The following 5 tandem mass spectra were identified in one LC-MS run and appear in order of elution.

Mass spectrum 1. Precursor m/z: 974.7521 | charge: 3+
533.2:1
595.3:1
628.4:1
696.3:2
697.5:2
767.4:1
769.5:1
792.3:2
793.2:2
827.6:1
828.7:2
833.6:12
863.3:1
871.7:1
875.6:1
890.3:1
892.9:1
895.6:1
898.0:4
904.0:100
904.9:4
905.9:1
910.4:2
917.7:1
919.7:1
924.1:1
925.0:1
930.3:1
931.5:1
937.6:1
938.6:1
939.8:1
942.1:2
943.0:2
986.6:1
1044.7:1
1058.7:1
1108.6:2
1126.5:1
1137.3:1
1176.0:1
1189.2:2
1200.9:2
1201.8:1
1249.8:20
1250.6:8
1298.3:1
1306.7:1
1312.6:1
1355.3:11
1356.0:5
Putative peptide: LVPNPGQEDMDRDGVGDAC[Carbamidomethyl]QGDFDADK as its M+1 isotope
Assignment confidence: highly likely
Molecular formula: C118H181N35O48S2
Explained intensity: 65%
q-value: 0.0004
Observed mass: 2921.234 Da (M+1 peak)
Order not shown by the fragments: L1-V2, P3-N4, P5-E8, D9-K27
Peak assignments: y19+++ 696.3, y23++ 1249.8, y23+++ 833.6, y25++ 1355.3, y25+++ 904.0

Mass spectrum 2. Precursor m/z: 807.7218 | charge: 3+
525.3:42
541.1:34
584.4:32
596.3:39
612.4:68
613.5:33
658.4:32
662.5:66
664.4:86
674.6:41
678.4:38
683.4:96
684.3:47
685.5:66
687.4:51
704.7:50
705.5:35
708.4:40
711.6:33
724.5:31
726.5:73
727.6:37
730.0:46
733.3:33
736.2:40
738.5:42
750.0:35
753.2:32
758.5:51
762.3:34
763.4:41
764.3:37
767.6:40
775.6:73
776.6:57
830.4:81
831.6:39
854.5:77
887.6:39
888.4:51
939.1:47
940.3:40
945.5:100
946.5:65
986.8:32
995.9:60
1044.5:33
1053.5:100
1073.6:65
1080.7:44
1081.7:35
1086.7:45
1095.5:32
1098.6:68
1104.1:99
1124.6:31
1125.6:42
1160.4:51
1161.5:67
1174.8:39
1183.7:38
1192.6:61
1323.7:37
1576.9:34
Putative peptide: LRTQLNQNEYSQDFSAYNTK as its M+1 isotope
Assignment confidence: highly likely
Molecular formula: C104H158N30O37
Explained intensity: 33%
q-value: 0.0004
Observed mass: 2420.144 Da (M+1 peak)
Order not shown by the fragments: L1-L5, N8-E9, Y10-S11, Y17-K20
Peak assignments: y4 525.3, y5 596.3, y6 683.4, y7 830.4, y8 945.5, y9 1073.6, y11 1323.7, y11++ 662.5, b5 612.4, b6 726.5, b7 854.5, b11++ 674.6, b12++ 738.5, b5 13C 613.5, y6 13C 684.3, b6 13C 727.6, y7 13C 831.6, y8 13C 946.5

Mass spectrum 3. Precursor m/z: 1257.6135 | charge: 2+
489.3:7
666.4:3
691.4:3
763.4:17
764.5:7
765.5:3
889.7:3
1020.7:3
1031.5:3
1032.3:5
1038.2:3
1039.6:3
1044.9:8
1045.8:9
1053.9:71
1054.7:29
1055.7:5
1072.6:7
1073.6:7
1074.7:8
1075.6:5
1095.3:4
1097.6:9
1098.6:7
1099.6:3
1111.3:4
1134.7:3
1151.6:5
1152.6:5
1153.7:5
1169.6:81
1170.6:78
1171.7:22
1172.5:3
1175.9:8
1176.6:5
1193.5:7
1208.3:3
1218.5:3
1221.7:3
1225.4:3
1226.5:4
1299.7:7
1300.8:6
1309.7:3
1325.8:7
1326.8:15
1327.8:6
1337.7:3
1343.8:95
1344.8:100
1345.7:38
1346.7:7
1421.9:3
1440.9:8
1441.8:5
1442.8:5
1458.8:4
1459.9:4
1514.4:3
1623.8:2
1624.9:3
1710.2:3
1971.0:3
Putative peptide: GAYDLSYQRDPATGQLTGESNLR as its M+2 isotope
Assignment confidence: highly likely
Molecular formula: C106H166N32O39
Explained intensity: 56%
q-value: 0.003
Observed mass: 2513.212 Da (M+2 peak)
Order not shown by the fragments: G1-Y3, L5-R9, P11-A12, G14-Q15, L16-E19, S20-R23
Peak assignments: y4 489.3, y8 889.7, y10 1074.7, y13 1343.8, y14 1458.8, y19++ 1053.9, y20++ 1111.3, b10 1169.6, b12 1337.7, b15 1623.8, y13-H2O 1325.8, y13-NH3 1326.8, y14-H2O 1440.9, y19-H2O++ 1044.9, b10-H2O 1151.6, b10-NH3 1152.6, b13-NH3 1421.9, a12 1309.7, y10 13C 1075.6, y13-NH3 13C 1327.8, y13 13C 1344.8, y14 13C 1459.9, b15 13C 1624.9

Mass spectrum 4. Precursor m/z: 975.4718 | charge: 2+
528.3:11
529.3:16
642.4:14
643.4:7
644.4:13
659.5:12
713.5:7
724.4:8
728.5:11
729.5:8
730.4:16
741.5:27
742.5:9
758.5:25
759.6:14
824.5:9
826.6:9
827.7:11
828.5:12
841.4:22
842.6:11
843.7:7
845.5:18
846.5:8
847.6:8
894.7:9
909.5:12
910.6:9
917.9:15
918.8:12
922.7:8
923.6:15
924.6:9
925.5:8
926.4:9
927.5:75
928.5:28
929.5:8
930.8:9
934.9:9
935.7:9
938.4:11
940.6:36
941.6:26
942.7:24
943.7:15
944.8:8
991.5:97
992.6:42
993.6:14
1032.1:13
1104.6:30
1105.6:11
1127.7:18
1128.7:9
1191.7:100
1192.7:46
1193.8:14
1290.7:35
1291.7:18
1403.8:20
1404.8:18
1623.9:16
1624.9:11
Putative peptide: NPNGYLVSIPM[Oxidation]QELDDK as its M+1 isotope
Assignment confidence: highly likely
Competing matches: NPNGYLVSIP[Oxidation]MQELDDK as its M+1 isotope, less likely
Positional isomers that this scan does not fully resolve.
Molecular formula: C84H133N21O30S
Explained intensity: 56%
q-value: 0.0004
Observed mass: 1948.929 Da (M+1 peak)
Order not shown by the fragments: N1-N3, G4-Y5, P10-K17
Peak assignments, assuming the first: y8 991.5, y9 1104.6, y10 1191.7, y11 1290.7, y12 1403.8, y14 1623.9, b6 659.5, b7 758.5, b8 845.5, y6-NH3 730.4, b5-H2O 528.3, b5-NH3 529.3, b6-NH3 642.4, b7-NH3 741.5, b8-NH3 828.5, b9-H2O 940.6, b6-NH3 13C 643.4, b7-NH3 13C 742.5, b7 13C 759.6, b8 13C 846.5, y8 13C 992.6, y9 13C 1105.6, y10 13C 1192.7, y11 13C 1291.7, y12 13C 1404.8, y14 13C 1624.9

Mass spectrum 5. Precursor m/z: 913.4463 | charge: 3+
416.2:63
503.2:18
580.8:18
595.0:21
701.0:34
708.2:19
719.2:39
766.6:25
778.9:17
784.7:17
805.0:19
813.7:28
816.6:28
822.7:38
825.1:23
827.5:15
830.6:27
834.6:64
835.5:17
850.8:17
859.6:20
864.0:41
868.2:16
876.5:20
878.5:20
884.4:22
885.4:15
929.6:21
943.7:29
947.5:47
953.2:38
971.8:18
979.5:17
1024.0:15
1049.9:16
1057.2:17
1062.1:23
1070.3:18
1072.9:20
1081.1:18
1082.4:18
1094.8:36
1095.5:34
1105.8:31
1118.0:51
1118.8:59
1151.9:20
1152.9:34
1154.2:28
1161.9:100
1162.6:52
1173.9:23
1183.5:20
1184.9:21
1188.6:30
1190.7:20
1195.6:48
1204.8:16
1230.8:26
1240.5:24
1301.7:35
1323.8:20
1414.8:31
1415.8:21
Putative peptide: MELSDEVREVLLQTFLDDTSPGDK as its M+1 isotope
Assignment confidence: almost certain
Molecular formula: C117H189N29O44S
Explained intensity: 42%
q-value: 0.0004
Observed mass: 2737.317 Da (M+1 peak)
Order not shown by the fragments: M1-E9, D17-T19, P21-K24
Peak assignments: y4 416.2, y5 503.2, y8 834.6, y9 947.5, y11 1195.6, y13++ 719.2, y15++ 825.1, b10 1188.6, b10++ 595.0, b11 1301.7, b12 1414.8, b12++ 708.2, b14++ 822.7, b19++ 1118.0, b20++ 1161.9, y14-H2O++ 766.6, b14-H2O++ 813.7, b16-H2O++ 943.7, y8 13C 835.5, b12 13C 1415.8

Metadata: Enzyme used for proteolysis: trypsin. Data were collected with CID fragmentation on LTQ Orbitrap Velos. The fragment scans are low resolution (about ±0.5 m/z).